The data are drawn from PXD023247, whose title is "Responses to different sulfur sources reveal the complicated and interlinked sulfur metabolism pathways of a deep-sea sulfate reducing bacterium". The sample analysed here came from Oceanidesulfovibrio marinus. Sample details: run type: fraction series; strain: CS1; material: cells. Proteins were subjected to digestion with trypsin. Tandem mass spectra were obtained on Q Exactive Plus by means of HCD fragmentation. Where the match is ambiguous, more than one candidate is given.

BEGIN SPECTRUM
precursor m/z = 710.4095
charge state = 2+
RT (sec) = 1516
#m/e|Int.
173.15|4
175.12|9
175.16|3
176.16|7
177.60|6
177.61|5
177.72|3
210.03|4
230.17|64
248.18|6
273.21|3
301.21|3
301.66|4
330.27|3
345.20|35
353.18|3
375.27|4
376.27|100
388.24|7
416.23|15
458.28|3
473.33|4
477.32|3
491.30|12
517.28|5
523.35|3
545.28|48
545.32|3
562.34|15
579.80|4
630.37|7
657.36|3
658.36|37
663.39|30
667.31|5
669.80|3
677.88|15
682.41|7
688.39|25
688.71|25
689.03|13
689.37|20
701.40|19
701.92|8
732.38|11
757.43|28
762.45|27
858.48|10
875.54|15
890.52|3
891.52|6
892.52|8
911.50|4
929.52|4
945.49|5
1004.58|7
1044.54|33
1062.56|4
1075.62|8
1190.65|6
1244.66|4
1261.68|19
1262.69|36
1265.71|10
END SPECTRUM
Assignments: 376.27 y1 +K[+229.1629]; 491.30 y2 +D; 562.34 y3 +A; 663.39 y4 +T; 762.45 y5 +V; 875.54 y6 +I; 1004.58 y7 +E; 1075.62 y8 +A; 345.20 b1 +[+229.1629]-D; 416.23 b2 +A; 545.28 b3 +E; 658.36 b4 +I; 757.43 b5 +V; 858.48 b6 +T; 929.52 b7 +A; 1044.54 b8 +D; 911.50 b7-H2O; 388.24 a2; 517.28 a3; 630.37 a4; 701.40 prec-H2O 2+; 230.17 cleaved tag
Top candidate: [+229.1629]-DAEIVTADK[+229.1629] (very high, 99%)
Modified residues: a TMT 6/10/11-plex tag on the N-terminus and a TMT 6/10/11-plex tag on K9 | Molecular formula: C56[13C]8H108N12[15N]2O21 | Mass error: +1.5 ppm | Bond coverage: 8 of 8 | Residues whose order the peaks leave open: none